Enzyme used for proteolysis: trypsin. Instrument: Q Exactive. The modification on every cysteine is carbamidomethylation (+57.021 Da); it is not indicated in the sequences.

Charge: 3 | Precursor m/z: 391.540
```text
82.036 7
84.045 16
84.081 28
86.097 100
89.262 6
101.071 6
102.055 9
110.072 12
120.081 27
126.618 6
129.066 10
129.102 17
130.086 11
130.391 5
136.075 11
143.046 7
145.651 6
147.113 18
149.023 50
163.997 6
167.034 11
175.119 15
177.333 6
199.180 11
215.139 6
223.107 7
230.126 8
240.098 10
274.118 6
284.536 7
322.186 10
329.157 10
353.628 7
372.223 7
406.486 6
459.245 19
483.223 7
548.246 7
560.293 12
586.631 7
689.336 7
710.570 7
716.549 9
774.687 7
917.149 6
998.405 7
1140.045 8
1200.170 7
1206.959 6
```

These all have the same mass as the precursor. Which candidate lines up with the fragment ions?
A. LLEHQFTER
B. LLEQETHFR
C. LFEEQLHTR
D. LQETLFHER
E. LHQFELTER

Answer: B
In terms of matched b and y ions, the counts are 1 for A, 6 for B, 1 for C, 1 for D and 1 for E.

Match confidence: confident
Peaks accounted for:
84.05	imm E-H2O
86.10	imm L/I
101.07	imm Q
102.06	imm E
110.07	imm H
120.08	imm F
175.12	y1
199.18	a2
230.13	y3++
322.19	y2
459.25	y3
560.29	y4
689.34	y5